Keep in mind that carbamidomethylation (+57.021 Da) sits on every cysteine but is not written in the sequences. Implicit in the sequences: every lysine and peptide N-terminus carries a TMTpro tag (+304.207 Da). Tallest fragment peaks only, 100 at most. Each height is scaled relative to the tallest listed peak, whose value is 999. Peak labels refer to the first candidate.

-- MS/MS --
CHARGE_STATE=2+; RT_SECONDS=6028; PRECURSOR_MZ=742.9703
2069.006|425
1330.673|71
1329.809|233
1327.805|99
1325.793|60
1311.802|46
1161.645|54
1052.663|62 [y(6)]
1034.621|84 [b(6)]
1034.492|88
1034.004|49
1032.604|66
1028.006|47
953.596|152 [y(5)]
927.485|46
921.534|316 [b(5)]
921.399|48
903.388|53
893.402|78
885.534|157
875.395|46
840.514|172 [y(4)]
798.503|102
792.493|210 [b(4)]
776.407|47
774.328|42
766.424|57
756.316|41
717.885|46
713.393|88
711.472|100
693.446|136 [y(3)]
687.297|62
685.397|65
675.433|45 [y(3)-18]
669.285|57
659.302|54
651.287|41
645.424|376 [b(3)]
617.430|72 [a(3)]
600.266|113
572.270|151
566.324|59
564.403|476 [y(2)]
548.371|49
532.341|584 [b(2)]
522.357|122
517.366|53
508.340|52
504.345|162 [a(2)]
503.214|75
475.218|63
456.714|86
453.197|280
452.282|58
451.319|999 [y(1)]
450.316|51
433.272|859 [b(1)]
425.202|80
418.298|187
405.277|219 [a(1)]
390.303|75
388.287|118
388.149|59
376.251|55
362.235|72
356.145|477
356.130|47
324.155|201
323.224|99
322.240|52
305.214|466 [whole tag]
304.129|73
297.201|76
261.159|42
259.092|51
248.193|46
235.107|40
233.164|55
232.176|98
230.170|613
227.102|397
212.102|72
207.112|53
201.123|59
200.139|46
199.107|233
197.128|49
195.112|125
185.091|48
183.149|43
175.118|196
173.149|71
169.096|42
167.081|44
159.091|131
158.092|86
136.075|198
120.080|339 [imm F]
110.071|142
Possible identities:
#1 QVLFELK | 0.99
Formula: C58[13C]14H119N11[15N]4O17
Calculated mass: 1483.9259 Da
Matched intensity: 41%
Bonds covered: 6 of 6
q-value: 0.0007
Protein: Atrial natriuretic peptide receptor 2 (Npr2, Q6VVW5)
Order not fixed by the main ion series: none

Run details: The sample comes from Mus musculus. Sample conditions: material: chondrocytes; extract: total protein (unenriched); fraction: 04. Enzyme: trypsin. Data were collected on Orbitrap Fusion Lumos.